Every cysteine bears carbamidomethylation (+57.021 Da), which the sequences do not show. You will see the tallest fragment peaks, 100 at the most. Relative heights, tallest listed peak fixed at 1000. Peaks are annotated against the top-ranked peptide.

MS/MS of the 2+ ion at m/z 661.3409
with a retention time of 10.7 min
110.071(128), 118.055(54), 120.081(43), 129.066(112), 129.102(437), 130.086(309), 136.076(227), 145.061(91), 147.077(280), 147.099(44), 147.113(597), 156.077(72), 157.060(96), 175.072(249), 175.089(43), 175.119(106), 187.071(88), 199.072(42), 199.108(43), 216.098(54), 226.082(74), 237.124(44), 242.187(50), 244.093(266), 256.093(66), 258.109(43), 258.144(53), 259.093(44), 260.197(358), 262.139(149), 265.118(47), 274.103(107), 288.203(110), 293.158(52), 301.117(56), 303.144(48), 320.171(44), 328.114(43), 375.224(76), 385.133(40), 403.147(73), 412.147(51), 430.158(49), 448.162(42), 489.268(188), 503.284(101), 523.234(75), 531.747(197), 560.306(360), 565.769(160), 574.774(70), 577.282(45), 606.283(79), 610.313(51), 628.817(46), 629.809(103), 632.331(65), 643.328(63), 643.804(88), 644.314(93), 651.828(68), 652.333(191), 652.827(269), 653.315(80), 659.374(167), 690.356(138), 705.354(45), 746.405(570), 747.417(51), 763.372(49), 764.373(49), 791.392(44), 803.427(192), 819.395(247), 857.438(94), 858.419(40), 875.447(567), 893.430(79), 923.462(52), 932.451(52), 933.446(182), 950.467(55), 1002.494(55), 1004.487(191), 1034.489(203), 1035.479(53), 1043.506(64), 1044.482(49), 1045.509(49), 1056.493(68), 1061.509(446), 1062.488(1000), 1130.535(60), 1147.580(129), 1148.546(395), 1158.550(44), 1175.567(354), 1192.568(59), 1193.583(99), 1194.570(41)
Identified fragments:
y1-H2O	129.10
y1-NH3	130.09
imm Y	136.08
y1	147.11
y2-H2O	242.19
y2	260.20
b2-NH3	303.14
b2	320.17
y4	503.28
b8-NH3(2+)	523.23
b8(2+)	531.75
b4	577.28
y5	632.33
p-H2O(2+)	652.33
p-NH3(2+)	652.83
b5	690.36
b6	819.40
b7	933.45
a8	1034.49
b8-H2O	1044.48
b8	1062.49
a9	1147.58
b9-NH3	1158.55
b9	1175.57
Possible identities:
* YREQIENELK [99%]
Chemical formula: C57H92N16O20
Calculated monoisotopic mass: 1320.6674 Da
Precursor error: -0.1 ppm
Matched intensity: 40%
Bonds covered: 7 of 9
Taxon: Scophthalmus maximus
Residues whose order the peaks leave open: Y1-R2, E3-Q4
Likely also present: SSSGEESVANLDK [z=2] - b2 175.07, y2 262.14, y3 375.22, y4 489.27, y5 560.31, y6 659.37, y7 746.41, y8 875.45, y9 1004.49, y10 1061.51, y11 1148.55

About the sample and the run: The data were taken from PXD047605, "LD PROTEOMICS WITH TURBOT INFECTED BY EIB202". Source organism: Scophthalmus maximus. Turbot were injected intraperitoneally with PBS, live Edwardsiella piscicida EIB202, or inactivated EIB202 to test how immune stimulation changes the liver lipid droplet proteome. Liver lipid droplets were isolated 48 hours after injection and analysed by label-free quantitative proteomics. Sample details: material: liver lipid droplets; time: 48 hours post-injection; treatment: PBS injection (control). Proteolysis: trypsin. Spectra were acquired by HCD fragmentation; the instrument was Q Exactive HF.